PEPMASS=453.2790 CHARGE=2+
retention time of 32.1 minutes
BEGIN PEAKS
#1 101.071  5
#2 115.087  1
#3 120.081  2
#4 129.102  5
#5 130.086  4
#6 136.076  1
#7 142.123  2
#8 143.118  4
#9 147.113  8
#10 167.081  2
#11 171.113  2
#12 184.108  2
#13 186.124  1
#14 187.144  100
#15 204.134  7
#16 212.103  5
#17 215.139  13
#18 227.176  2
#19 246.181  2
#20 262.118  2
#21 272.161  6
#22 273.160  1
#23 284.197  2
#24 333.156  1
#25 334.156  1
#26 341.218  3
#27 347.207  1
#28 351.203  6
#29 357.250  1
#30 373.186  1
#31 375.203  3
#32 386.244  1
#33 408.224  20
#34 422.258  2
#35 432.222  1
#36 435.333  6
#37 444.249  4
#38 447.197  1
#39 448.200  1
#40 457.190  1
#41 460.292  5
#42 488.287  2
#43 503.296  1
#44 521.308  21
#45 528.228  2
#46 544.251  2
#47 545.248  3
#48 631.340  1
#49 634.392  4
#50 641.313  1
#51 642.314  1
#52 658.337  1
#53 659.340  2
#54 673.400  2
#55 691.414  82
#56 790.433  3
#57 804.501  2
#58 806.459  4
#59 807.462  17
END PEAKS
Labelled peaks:
m/z 120.08: F immonium
m/z 129.10: y1-H2O
m/z 130.09: y1-NH3
m/z 143.12: internal IG-CO
m/z 147.11: y1
m/z 171.11: internal IG
m/z 186.12: y2-H2O
m/z 187.14: a2
m/z 204.13: y2
m/z 215.14: b2
m/z 227.18: internal II
m/z 262.12: internal GFG
m/z 272.16: b3
m/z 284.20: internal IGI
m/z 341.22: internal GIIG
m/z 351.20: y3
m/z 375.20: internal IGFG
m/z 408.22: y4
m/z 521.31: y5
m/z 634.39: y6
m/z 691.41: y7
m/z 804.50: y8
Proposed peptides:
1. TIGIIGFGK, secure, 99%
Mods: none
Molecular formula: C43H72N10O11
Theoretical neutral mass: 904.5382 Da
Intensity explained: 76%
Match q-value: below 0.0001
Neutral mass: 904.543 Da
Stretches of unproven order: none

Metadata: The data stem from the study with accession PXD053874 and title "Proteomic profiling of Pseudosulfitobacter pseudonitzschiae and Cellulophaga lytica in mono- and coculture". Organisms in this study: Cellulophaga lytica and Pseudosulfitobacter pseudonitzschiae. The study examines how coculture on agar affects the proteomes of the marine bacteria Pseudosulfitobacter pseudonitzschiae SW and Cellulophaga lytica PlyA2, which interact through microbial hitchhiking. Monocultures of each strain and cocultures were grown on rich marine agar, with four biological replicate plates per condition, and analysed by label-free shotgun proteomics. Sample details: material: cells from agar colonies; medium: RMAR agar (1.2% agar). The sample was digested using trypsin. For these measurements the instrument was Orbitrap Exploris 480 and fragmentation was done by HCD.